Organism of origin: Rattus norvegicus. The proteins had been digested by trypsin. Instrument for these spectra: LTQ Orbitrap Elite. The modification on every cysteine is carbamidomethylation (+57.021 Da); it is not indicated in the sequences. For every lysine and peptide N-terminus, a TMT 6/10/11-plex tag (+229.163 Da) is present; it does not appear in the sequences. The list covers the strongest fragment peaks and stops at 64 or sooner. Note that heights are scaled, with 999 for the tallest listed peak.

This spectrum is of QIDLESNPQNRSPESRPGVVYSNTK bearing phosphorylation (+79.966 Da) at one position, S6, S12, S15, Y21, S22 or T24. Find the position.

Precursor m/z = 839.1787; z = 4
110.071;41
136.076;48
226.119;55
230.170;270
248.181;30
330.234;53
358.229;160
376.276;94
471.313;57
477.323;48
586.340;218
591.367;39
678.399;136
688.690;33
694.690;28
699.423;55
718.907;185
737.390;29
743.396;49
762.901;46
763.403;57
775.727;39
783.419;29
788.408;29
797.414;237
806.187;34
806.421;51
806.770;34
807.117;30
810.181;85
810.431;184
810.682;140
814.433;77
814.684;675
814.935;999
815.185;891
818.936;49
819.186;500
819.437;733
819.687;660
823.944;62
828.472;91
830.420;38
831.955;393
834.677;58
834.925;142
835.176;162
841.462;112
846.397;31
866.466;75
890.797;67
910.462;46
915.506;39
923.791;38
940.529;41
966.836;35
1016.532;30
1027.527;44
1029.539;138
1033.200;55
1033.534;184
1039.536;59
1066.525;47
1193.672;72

The fragment evidence, y11^2+ at 718.907, y13^2+ at 831.955 and b12^2+ at 846.397, agrees with S12 but not with S15. The ion evidence from b11^2+ at 762.901, b6 at 915.506 and b7 at 1029.539 matches a modified S12 and not a modification on S6. A fit to y11^2+ at 718.907, y13^2+ at 831.955 and y5 at 841.462 is obtained with S12 and not with Y21. The modified site is S12, giving QIDLESNPQNRS[Phospho]PESRPGVVYSNTK.

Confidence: very high
Fragment ions: {"y1": 376.276, "y2": 477.323, "y3": 591.367, "y4": 678.399, "y5": 841.462, "y6": 940.529, "y9": 1193.672, "y11^2+": 718.907, "y13^2+": 831.955, "y18^3+": 775.727, "b1": 358.229, "b2": 471.313, "b3": 586.340, "b4": 699.423, "b5": 828.472, "b6": 915.506, "b7": 1029.539, "b11^2+": 762.901, "b12^2+": 846.397, "y14-H3PO4^2+": 866.466, "b12-H3PO4^2+": 797.414, "b14-H3PO4^2+": 910.462, "a1": 330.234, "prec-H3PO4^4+": 814.684, "prec-H2O^4+": 834.677, "prec-NH3^4+": 834.925, "immonium Y": 136.076, "whole tag": 230.170, "b11^2+ iso1": 763.403, "prec-H3PO4^4+ iso1": 814.935, "prec-H3PO4^4+ iso2": 815.185, "prec-NH3^4+ iso1": 835.176}